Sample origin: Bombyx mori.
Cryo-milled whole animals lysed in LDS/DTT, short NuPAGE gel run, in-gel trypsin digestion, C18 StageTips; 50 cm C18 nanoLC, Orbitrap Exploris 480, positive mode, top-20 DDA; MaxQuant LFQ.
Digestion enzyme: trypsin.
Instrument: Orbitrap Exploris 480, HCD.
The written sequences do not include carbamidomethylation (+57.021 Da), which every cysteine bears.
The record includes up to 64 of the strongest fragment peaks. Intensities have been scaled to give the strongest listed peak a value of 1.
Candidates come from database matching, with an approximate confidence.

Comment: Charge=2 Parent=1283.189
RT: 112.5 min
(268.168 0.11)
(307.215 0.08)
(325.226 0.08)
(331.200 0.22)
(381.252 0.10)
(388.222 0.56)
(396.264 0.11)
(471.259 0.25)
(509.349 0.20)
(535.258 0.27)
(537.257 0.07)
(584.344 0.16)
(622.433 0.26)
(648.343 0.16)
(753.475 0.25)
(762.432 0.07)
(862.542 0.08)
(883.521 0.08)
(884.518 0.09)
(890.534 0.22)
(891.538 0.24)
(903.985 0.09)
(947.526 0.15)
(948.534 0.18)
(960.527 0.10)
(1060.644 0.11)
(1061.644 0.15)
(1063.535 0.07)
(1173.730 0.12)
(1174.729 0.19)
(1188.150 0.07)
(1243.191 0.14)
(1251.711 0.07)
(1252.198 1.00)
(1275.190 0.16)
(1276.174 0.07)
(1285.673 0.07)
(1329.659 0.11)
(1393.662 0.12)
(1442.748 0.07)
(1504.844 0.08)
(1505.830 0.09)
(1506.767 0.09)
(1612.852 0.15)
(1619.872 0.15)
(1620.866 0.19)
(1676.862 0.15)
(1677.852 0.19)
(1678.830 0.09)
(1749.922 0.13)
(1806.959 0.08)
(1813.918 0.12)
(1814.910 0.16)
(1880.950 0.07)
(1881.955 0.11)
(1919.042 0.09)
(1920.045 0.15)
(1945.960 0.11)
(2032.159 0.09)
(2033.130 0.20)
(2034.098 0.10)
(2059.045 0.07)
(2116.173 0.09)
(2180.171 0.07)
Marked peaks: {"268.168": "PVA internal", "307.215": "b3-H2O", "325.226": "b3", "331.200": "y3", "381.252": "PVAL internal", "388.222": "y4", "396.264": "b4", "471.259": "y5-CH4SO", "509.349": "b5", "535.258": "y5", "584.344": "y6-CH4SO", "622.433": "b6", "648.343": "y6", "753.475": "b7", "862.542": "a8", "890.534": "b8", "891.538": "b8 isotope", "1060.644": "b10", "1173.730": "b11"}
Candidates, best first:
1. KPVALLMHGLLGSADDWLLM[+15.9949]GPSK (prob. 0.99)
Mods: oxidation on M20 | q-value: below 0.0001 | From protein: Egg-specific protein (693022, Q17219) | Location: 233-256 | Neutral mass: 2564.363 Da | Residues whose order the peaks leave open: K1-V3, G9-L10, G12-L18, P22-K24